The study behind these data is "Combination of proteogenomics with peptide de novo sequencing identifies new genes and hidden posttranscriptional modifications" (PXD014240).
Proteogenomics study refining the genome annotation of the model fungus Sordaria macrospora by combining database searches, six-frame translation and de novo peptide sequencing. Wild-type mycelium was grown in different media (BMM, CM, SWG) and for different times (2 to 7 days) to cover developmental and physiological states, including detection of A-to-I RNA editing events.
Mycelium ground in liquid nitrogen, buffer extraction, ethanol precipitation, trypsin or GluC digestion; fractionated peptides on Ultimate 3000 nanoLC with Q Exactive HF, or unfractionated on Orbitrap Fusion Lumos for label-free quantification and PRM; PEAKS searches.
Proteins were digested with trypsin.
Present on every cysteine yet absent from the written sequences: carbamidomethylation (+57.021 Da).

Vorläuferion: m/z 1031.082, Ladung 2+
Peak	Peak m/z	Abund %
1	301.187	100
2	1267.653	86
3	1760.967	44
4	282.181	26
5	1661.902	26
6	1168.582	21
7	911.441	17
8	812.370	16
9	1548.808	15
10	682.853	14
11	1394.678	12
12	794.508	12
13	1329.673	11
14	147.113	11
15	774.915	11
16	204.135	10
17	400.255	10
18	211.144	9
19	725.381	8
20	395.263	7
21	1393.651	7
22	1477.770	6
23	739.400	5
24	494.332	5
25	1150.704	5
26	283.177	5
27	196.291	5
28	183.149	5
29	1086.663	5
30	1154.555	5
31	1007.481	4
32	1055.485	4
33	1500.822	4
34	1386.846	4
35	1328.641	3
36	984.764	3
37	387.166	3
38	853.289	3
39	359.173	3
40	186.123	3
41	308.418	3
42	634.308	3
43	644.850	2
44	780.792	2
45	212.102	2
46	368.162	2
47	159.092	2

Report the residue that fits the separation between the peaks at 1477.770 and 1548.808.
The match is alanine (A): gap 71.038, residue mass 71.037.

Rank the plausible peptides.
IFGPEMHVSGIVPLALVPGK
Est. probability: 0.99
Other candidates: none

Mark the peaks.
| m/z | ion |
|---|---|
| 301.187 | y3 |
| 1267.653 | b12 |
| 1760.967 | b17 |
| 282.181 | internal-PLA |
| 1661.902 | b16 |
| 1168.582 | b11 |
| 911.441 | b8 |
| 812.370 | b7 |
| 1548.808 | b15 |
| 682.853 | b13^2 |
| 794.508 | y8 |
| 147.113 | y1 |
| 774.915 | b15^2 |
| 204.135 | y2 |
| 400.255 | y4 |
| 211.144 | internal-PL |
| 395.263 | internal-PLAL |
| 1477.770 | b14 |
| 739.400 | b14^2 |
| 494.332 | internal-PLALV |
| 1150.704 | y12 |
| 283.177 | y3-18 |
| 183.149 | internal-PL-28 |
| 1055.485 | b10 |
| 1386.846 | y14 |
| 186.123 | y2-18 |

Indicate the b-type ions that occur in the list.
b7, b8, b10, b11, b12, b13, b14, b15, b16 and b17.

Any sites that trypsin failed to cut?
No missed sites.